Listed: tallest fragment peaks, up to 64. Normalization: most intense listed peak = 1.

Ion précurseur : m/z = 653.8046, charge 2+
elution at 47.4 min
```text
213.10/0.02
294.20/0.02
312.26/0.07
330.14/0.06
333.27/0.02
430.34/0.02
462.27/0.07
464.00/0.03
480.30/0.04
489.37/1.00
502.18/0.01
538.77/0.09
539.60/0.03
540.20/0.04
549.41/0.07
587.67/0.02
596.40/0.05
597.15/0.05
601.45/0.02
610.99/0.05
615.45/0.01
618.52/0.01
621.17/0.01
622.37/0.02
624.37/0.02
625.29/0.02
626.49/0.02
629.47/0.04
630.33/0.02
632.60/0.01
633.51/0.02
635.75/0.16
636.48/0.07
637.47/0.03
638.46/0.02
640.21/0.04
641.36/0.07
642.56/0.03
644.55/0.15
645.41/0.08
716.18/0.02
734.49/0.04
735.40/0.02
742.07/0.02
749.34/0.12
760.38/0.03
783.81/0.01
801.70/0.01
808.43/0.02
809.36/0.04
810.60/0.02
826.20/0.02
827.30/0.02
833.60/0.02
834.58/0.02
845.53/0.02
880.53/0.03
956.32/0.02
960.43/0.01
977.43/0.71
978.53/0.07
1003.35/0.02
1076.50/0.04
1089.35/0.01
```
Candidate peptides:
#1 ETVPMTWEDAK	99%
PTMs: none
Chemical formula: C57H87N13O20S
Monoisotopic mass: 1305.5911 Da
Mass error: +2.7 ppm
Matched intensity: 64%
Cleavages seen: 6 of 10
Ions assigned: b2-H2O at 213.10; b3-H2O at 312.26; b3 at 330.14; y3 at 333.27; y4 at 462.27; y8^2+ at 489.37; y9^2+ at 538.77; b5-H2O at 540.20; b6-H2O at 641.36; parent-H2O^2+ at 644.55; y6 at 749.34; y7 at 880.53; y8 at 977.43; y8 iso1 at 978.53; y9 at 1076.50

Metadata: organism=Magallana gigas. Conditions of this sample: material: gill mitochondria. Cleaved with trypsin. For these spectra the fragmentation method was CID. The fragment scans are low resolution (about ±0.5 m/z).